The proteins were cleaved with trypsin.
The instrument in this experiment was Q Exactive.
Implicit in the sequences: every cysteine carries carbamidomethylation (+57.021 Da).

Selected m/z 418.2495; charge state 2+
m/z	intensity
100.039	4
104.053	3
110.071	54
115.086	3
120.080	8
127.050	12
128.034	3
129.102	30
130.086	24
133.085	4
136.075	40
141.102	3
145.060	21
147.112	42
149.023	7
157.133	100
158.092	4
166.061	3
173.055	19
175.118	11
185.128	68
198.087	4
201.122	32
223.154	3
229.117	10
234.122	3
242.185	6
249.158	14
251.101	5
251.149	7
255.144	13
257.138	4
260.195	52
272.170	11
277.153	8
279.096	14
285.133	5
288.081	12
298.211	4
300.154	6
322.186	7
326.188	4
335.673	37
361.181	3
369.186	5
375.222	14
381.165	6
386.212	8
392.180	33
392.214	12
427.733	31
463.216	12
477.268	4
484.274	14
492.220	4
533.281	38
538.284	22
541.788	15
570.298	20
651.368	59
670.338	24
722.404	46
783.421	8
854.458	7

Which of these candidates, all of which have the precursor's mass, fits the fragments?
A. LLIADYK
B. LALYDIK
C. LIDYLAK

Answer: B (LALYDIK).

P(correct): 0.99
Fragment matches:
- y1-H2O+, 129.10
- y1-NH3+, 130.09
- imm. Y, 136.08
- y1+, 147.11
- a2+, 157.13
- b2+, 185.13
- int DI-CO, 201.12
- int DI, 229.12
- y2-H2O+, 242.19
- int LY-CO, 249.16
- int YD-CO, 251.10
- y2+, 260.20
- int LY, 277.15
- int YD, 279.10
- b3+, 298.21
- y5++, 326.19
- y3+, 375.22
- int LYD, 392.18
- int ALYD, 463.22
- y4+, 538.28
- y5+, 651.37
- y6+, 722.40